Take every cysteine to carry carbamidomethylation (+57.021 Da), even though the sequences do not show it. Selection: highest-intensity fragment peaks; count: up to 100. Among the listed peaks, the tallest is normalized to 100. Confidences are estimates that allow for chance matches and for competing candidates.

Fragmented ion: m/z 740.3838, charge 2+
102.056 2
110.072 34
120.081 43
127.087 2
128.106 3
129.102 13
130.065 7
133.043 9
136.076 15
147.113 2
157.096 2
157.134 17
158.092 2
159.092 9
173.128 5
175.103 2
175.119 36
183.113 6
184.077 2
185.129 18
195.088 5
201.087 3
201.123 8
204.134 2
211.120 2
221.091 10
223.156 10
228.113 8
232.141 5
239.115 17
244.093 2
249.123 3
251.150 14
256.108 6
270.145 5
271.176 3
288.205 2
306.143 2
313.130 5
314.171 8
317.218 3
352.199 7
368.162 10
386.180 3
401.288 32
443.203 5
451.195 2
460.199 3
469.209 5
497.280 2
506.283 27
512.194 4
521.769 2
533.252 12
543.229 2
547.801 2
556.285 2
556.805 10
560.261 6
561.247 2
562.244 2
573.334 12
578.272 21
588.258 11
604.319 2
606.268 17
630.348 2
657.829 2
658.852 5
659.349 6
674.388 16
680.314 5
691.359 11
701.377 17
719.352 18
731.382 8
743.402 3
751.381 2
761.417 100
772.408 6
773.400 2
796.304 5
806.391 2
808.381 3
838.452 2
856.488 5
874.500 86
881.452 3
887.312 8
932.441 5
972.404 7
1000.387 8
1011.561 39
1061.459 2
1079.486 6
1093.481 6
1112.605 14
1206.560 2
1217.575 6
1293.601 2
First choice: YGFTHLSTGDLLR
P(correct): 99%
PTMs: none
Monoisotopic mass: 1478.7518 Da
Explained intensity: 72%
Backbone bonds with an ion: 11 of 12
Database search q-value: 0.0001
Source protein: adenylate kinase (DPMN_152544, A0A9D4FHM8)
Residues: 47-59
Measured neutral mass: 1478.753 Da
Order not fixed by the main ion series: G9-D10
Ions assigned: y1 at 175.119; y2 at 288.205; y3 at 401.288; y5 at 573.334; y6 at 674.388; y7 at 761.417; y8 at 874.500; y9 at 1011.561; y9^2 at 506.283; y10 at 1112.605; y10^2 at 556.805; y11^2 at 630.348; y12^2 at 658.852; b2 at 221.091; b3 at 368.162; b4 at 469.209; b5 at 606.268; b6 at 719.352; b7 at 806.391; b10 at 1079.486; y1-NH3 at 158.092; y2-NH3 at 271.176; y7-H2O at 743.402; y8-H2O at 856.488; y9-H2O^2 at 497.280; y10-H2O^2 at 547.801; b4-H2O at 451.195; b5-H2O at 588.258; b10-H2O at 1061.459; a5 at 578.272; a6 at 691.359; precursor-H2O^2 at 731.382; int(LS-CO) at 173.128; int(LS-H2O) at 183.113; int(LS) at 201.123; int(TH-CO) at 211.120; int(HL-CO) at 223.156; int(TH) at 239.115; int(FT) at 249.123; int(HL) at 251.150; int(GFT) at 306.143; int(THL) at 352.199; int(FTH) at 386.180; int(GFTH) at 443.203; Imm-H at 110.072; Imm-F at 120.081; Imm-Y at 136.076; y12^2 isotope at 659.349

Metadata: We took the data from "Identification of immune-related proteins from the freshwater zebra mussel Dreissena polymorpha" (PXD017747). Sample origin: Dreissena polymorpha. The protease used was trypsin. The instrument was Q Exactive HF.